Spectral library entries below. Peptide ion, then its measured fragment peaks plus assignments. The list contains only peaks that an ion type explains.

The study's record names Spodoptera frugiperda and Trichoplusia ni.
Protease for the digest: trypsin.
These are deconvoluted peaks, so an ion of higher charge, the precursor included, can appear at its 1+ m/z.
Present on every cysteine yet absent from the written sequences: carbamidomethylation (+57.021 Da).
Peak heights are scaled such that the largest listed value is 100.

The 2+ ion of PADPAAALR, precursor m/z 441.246
1. 141.1027: 21 = a2
2. 169.0974: 18 = b2
3. 175.1193: 10 = y1
4. 240.1346: 3 = int. PAA
5. 284.1248: 23 = b3
6. 299.6838: 4 = y6^2
7. 430.2797: 3 = y4
8. 501.3144: 3 = y5
9. 581.3393: 2 = y6-NH3
10. 598.3669: 100 = y6
11. 713.3980: 26 = y7
12. 784.4324: 20 = y8
Match confidence: 99%

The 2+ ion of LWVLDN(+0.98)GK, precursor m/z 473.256
1. 129.1020: 5 = y1-H2O
2. 147.1126: 4 = y1
3. 159.0920: 11 = immonium W
4. 185.1647: 1 = int. VL-CO
5. 186.1242: 1 = y2-H2O
6. 204.1348: 16 = y2
7. 213.1603: 3 = int. VL
8. 258.1607: 6 = int. WV-CO
9. 272.1759: 45 = a2
10. 286.1560: 3 = int. WV
11. 300.1709: 39 = b2
12. 302.1350: 1 = y3-NH3
13. 319.1616: 42 = y3
14. 399.2382: 4 = b3
15. 416.1771: 8 = y4-H2O
16. 417.1619: 1 = y4-NH3
17. 434.1885: 31 = y4
18. 529.2648: 5 = y5-H2O
19. 547.2736: 42 = y5
20. 628.3308: 10 = y6-H2O
21. 646.3412: 100 = y6
22. 814.4055: 4 = y7-H2O
23. 815.3932: 5 = y7-NH3
24. 832.4210: 28 = y7
Match confidence: 99%

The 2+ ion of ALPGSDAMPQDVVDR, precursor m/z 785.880
1. 155.0815: 5 = int. PG
2. 157.1337: 11 = a2
3. 175.1187: 6 = y1
4. 185.1301: 3 = b2
5. 242.1140: 4 = int. PGS
6. 357.1417: 14 = int. PGSD
7. 428.1809: 13 = int. PGSDA
8. 488.2850: 3 = y4
9. 559.2165: 10 = int. PGSDAM
10. 693.8151: 20 = y13^2
11. 828.4182: 100 = y7
12. 959.4665: 24 = y8
13. 1030.5012: 11 = y9
14. 1145.5232: 9 = y10
15. 1232.5596: 9 = y11
16. 1289.5800: 23 = y12
17. 1386.6332: 11 = y13
Match confidence: 99%